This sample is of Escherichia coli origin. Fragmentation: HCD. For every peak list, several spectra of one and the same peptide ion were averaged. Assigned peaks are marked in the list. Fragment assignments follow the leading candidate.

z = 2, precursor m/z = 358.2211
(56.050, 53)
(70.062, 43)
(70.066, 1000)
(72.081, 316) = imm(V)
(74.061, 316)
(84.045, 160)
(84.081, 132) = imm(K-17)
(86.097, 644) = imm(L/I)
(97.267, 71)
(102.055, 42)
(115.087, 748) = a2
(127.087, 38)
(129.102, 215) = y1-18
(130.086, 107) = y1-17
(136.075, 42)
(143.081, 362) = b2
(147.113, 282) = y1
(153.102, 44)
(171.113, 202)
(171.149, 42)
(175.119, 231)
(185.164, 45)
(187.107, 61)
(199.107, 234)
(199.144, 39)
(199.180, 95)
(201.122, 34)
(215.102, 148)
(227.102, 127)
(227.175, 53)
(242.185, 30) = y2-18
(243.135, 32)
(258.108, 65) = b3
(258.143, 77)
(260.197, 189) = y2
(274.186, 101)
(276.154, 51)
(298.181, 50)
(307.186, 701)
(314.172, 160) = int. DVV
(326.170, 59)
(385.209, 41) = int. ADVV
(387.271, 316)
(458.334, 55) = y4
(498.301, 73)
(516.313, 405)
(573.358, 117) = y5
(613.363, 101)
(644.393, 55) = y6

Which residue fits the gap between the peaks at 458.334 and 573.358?
The gap equals 115.024 and corresponds to aspartate (D), which has a residue mass of 115.027.

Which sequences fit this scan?
AADVVLK
Estimated confidence: near certain, 99%

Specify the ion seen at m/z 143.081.
m/z 143.081 is labelled b2, which refers to the first 2 residues (AA), charge 1+.

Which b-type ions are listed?
b2 and b3.

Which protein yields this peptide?
Flavin prenyltransferase UbiX (ubiX, P0AG03), residues 107 to 113.

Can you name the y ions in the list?
y1, y2, y4, y5 and y6.